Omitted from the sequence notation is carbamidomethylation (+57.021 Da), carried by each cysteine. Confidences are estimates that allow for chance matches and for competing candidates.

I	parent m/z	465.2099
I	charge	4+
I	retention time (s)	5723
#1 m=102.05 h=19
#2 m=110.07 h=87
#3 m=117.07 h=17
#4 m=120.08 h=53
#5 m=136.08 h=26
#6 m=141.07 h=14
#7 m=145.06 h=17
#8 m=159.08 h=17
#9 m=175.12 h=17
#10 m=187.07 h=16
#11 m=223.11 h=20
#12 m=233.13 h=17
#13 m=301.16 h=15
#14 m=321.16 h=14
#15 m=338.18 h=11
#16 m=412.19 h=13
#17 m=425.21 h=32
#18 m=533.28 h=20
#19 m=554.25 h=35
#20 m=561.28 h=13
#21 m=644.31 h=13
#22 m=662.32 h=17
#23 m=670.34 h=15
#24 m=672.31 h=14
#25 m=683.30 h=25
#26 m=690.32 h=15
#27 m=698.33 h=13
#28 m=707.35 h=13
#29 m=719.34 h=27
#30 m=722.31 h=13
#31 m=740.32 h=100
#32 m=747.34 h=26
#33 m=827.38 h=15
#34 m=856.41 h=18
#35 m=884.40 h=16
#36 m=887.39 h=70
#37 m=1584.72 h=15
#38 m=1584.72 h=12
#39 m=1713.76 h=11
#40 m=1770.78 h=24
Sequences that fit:
- SGESGRPYHFGEESYR (prob. 0.99)
Molecular formula: C80H112N24O28
Monoisotopic mass: 1856.8078 Da
Peak annotations: 740.32 y6; 110.07 imm(H); 887.39 y7; 120.08 imm(F); 554.25 y4; 425.21 y3; 136.08 imm(Y); 683.30 y5; 1770.78 y15; 102.05 imm(E); 175.12 y1; 145.06 b2; 117.07 a2; 159.08 int. GE-28; 187.07 int. GE; 1584.72 y13; 301.16 int. SGR; 321.16 y2-17; 722.31 y6-18; 1713.76 y14; 338.18 y2

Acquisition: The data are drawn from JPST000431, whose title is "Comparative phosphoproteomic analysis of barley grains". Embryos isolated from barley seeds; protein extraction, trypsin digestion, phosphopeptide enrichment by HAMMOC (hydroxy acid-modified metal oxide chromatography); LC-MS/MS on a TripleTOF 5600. Sample details: organism: Hordeum vulgare; material: seed embryo; extract: phosphopeptide enrichment (HAMMOC). Proteins were digested with trypsin. The mass spectrometer was TripleTOF 5600.